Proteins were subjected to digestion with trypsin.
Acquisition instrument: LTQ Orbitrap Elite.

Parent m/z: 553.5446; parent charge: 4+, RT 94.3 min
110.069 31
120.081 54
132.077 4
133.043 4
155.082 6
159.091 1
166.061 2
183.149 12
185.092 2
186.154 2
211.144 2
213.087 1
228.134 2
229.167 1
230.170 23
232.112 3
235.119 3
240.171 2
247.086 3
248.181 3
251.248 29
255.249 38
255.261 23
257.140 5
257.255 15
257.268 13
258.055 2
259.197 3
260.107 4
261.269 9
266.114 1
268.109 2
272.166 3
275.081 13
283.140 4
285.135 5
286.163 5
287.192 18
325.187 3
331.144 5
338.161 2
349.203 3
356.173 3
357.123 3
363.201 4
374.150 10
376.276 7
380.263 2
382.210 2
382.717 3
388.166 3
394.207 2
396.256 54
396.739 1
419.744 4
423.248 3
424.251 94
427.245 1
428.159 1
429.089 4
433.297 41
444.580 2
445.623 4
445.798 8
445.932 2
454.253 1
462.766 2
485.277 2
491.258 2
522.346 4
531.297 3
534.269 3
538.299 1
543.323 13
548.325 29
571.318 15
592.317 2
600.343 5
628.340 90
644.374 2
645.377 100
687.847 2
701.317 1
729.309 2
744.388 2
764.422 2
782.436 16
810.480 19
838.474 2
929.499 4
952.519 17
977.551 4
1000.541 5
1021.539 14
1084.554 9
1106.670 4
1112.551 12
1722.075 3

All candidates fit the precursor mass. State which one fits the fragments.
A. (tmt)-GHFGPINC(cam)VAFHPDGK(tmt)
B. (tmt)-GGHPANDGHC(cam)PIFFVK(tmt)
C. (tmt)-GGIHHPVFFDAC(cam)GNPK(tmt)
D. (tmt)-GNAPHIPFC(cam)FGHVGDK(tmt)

(tmt)-GHFGPINC(cam)VAFHPDGK(tmt), labeled A.

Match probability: 99%
Assigned peaks: H immonium (110.069), F immonium (120.081), C(cam) immonium (133.043), GP internal (155.082), PI-CO internal (183.149), PD-CO internal (185.092), PI internal (211.144), PD internal (213.087), IN internal (228.134), whole tag (230.170), C(cam)V-CO internal (232.112), HP internal (235.119), NC(cam)-CO internal (247.086), HF-CO internal (257.140), a1 (259.197), C(cam)V internal (260.107), NC(cam) internal (275.081), HF internal (285.135), b3^2 (286.163), b1 (287.192), PIN internal (325.187), C(cam)VA internal (331.144), AFH internal (356.173), b5^2 (363.201), NC(cam)V internal (374.150), y1 (376.276), GPIN internal (382.210), y5-H2O^2 (382.717), INC(cam) internal (388.166), a2 (396.256), b6^2 (419.744), b2 (424.251), y2 (433.297), y3-NH3 (531.297), a3 (543.323), y3 (548.325), b3 (571.318), a4 (600.343), b4 (628.340), y4 (645.377), y5-H2O (764.422), y5 (782.436), a6 (810.480), b6 (838.474), y6 (929.499), b7 (952.519), y7 (1000.541), a8 (1084.554), b8 (1112.551)